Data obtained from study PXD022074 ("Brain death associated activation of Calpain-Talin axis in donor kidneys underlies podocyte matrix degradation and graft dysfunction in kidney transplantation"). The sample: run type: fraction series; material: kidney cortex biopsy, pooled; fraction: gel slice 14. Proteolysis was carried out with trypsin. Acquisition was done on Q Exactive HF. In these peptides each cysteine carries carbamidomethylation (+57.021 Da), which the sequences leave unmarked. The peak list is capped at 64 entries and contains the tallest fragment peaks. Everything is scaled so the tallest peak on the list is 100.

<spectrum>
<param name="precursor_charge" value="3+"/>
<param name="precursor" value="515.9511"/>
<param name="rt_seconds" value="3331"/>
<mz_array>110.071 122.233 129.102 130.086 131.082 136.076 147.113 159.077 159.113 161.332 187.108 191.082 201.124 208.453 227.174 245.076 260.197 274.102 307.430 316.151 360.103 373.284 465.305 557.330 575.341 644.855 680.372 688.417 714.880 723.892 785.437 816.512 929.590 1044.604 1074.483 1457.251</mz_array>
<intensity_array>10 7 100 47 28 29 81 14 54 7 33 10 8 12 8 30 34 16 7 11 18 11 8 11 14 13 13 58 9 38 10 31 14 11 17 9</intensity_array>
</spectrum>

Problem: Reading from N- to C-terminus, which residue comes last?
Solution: Lysine, symbol K.

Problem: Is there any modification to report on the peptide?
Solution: No reportable modification.

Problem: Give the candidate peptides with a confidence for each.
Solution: VSADEDLKLSDLLK, 99%

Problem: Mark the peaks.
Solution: 129.102 = y1-H2O, 130.086 = y1-NH3, 131.082 = internal SA-CO, 147.113 = y1, 159.077 = internal SA, 159.113 = a2, 187.108 = b2, 201.124 = internal LS, 227.174 = internal LL, 245.076 = internal DE, 260.197 = y2, 274.102 = internal SAD, 316.151 = internal LSD, 360.103 = internal DED, 373.284 = y3, 465.305 = y8^2, 557.330 = y5-H2O, 575.341 = y5, 644.855 = y11^2, 680.372 = y12^2, 688.417 = y6, 714.880 = y13-H2O^2, 723.892 = y13^2, 816.512 = y7, 929.590 = y8

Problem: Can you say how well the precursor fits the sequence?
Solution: Referenced to the computed m/z of 515.9505, the error is +1.1 ppm.